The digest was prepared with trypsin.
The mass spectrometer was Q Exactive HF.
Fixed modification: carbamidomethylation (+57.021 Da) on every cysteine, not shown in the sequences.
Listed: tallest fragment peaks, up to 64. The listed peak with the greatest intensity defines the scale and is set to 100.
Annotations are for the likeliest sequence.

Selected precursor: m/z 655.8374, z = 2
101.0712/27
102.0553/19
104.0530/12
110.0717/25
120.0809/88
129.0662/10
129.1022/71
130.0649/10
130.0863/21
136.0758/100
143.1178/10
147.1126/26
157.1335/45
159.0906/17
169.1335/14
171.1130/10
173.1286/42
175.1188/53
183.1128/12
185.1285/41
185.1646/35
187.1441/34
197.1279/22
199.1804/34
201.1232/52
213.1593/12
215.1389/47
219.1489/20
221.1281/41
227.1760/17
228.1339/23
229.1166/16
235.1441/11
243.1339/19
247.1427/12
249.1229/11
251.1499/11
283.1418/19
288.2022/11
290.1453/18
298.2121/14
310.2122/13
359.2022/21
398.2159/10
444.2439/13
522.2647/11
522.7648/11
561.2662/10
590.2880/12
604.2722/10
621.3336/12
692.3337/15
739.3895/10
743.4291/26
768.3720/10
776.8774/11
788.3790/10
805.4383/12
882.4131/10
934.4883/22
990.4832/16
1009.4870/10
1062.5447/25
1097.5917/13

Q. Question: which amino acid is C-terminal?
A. It is arginine (R).

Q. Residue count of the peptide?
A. Its length is 10 residues.

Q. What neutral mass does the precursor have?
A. Multiplying (m/z − 1.00728) by 2 gives a neutral mass of 1309.660 Da.

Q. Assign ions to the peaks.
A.
101.0712 imm Q
102.0553 imm E
104.0530 imm M
120.0809 imm F
175.1188 y1
221.1281 a2
249.1229 b2
288.2022 y2
522.7648 y8-H2O++
805.4383 y6
934.4883 y7
1062.5447 y8

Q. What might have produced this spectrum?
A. TFQEMCLLIR
Confidence in the match: highly likely
Competing matches: nothing close